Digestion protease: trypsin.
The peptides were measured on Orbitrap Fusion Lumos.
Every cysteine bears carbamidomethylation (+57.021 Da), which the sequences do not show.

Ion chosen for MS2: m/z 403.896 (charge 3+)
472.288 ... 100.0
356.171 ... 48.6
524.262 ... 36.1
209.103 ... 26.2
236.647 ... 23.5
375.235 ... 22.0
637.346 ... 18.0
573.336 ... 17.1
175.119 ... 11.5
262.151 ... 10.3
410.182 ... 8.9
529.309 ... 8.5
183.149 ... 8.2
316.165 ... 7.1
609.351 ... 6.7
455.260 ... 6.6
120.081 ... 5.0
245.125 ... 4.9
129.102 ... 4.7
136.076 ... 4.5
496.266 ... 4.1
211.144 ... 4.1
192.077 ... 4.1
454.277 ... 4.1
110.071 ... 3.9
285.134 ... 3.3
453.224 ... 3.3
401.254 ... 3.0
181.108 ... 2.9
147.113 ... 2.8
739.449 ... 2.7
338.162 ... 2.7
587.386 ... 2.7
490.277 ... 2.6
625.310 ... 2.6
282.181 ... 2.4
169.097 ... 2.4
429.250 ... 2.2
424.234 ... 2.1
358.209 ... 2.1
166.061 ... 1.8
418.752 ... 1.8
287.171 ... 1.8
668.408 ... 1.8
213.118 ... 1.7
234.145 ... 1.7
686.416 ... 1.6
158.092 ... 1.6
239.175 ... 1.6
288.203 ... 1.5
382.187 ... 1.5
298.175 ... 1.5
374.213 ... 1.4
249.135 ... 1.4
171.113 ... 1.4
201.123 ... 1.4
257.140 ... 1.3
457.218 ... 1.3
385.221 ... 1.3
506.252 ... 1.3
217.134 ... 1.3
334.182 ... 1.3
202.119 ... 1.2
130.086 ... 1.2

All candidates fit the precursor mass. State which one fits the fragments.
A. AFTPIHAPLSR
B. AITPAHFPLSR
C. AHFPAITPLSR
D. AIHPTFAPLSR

C, AHFPAITPLSR. The matched b and y ions number 6 for A, 5 for B, 13 for C and 6 for D.

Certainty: 0.99
Peaks accounted for:
immonium H	110.071
immonium F	120.081
y_1-NH3	158.092
internal PA	169.097
y_1	175.119
a_2	181.108
internal PL-CO	183.149
internal LS	201.123
b_2	209.103
internal PL	211.144
y_4 2+	236.647
y_2-NH3	245.125
internal HF-CO	257.140
y_2	262.151
internal PAI	282.181
internal HF	285.134
y_5 2+	287.171
internal PLS	298.175
internal FPA	316.165
b_3-H2O	338.162
b_3	356.171
y_3-NH3	358.209
y_3	375.235
internal HFP	382.187
y_8-H2O 2+	418.752
internal FPAI	429.250
b_4	453.224
y_4-H2O	454.277
y_4-NH3	455.260
y_4	472.288
a_5	496.266
b_5-H2O	506.252
b_5	524.262
y_5	573.336
a_6	609.351
b_6	637.346
y_6-H2O	668.408
y_6	686.416
y_7-H2O	739.449